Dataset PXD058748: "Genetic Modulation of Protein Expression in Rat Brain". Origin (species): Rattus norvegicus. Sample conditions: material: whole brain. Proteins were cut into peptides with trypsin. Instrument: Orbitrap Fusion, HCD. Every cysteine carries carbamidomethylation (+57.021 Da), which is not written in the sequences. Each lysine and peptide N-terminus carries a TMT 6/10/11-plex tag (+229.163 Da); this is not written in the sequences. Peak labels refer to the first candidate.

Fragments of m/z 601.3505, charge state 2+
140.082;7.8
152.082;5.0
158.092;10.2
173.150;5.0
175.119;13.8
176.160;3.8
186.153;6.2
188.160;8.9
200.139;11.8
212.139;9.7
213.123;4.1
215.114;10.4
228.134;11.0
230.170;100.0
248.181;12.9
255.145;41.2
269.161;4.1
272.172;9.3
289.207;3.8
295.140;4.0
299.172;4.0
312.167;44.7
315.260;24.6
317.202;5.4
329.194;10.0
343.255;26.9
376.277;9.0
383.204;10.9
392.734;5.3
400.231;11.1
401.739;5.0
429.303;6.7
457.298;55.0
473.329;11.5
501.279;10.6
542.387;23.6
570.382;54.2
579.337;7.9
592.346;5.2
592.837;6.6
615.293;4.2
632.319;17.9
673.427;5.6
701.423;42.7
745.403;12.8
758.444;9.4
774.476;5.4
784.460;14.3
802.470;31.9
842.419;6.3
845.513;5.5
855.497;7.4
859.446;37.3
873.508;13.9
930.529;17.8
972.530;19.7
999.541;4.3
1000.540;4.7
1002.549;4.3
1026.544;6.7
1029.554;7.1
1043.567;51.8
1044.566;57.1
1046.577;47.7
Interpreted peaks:
158.092: y1-NH3
175.119: y1
200.139: int(NI-CO)
228.134: int(NI)
230.170: whole tag
255.145: y2-NH3
272.172: y2
312.167: y3-NH3
315.260: a1
329.194: y3
343.255: b1
383.204: y4-NH3
400.231: y4
429.303: a2
457.298: b2
501.279: y5
542.387: a3
570.382: b3
592.346: precursor-H2O^2
592.837: precursor-NH3^2
615.293: y6-NH3
632.319: y6
673.427: a4
701.423: b4
745.403: y7
774.476: a5
784.460: b5-H2O
802.470: b5
842.419: y8-NH3
845.513: a6
855.497: b6-H2O
859.446: y8
873.508: b6
930.529: b7
Ranked matches:
1. LNIMTAGPR	confident
PTMs: only the fixed ones
Calculated monoisotopic mass: 1200.6852 Da
Mass error: +1.1 ppm
Backbone bonds with an ion: 8 of 8